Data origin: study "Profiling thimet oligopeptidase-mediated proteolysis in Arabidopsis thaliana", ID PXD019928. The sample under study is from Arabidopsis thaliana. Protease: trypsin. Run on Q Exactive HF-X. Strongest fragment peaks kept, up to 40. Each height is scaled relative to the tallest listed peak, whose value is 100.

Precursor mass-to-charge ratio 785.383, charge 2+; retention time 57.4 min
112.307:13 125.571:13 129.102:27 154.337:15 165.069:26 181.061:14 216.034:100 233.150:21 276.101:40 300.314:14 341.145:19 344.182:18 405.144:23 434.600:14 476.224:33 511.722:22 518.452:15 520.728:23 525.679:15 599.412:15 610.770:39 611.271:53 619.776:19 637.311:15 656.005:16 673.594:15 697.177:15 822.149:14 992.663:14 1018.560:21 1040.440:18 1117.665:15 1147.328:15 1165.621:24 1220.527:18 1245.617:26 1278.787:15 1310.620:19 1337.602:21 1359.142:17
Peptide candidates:
* M[+15.9949]QEFTGRSSPTVIT	90%
Theoretical neutral mass: 1568.7505 Da
Intensity explained: 41%
Backbone bonds with an ion: 6 of 13
Peak annotations:
y2	233.150
b2	276.101
b3-CH4SO	341.145
b3	405.144
b9-H2O²⁺	511.722
b9²⁺	520.728
b11-H2O²⁺	610.770
b11-NH3²⁺	611.271
b11²⁺	619.776
y10	1018.560
b9	1040.440
y11	1165.621
b11-H2O	1220.527
b12	1337.602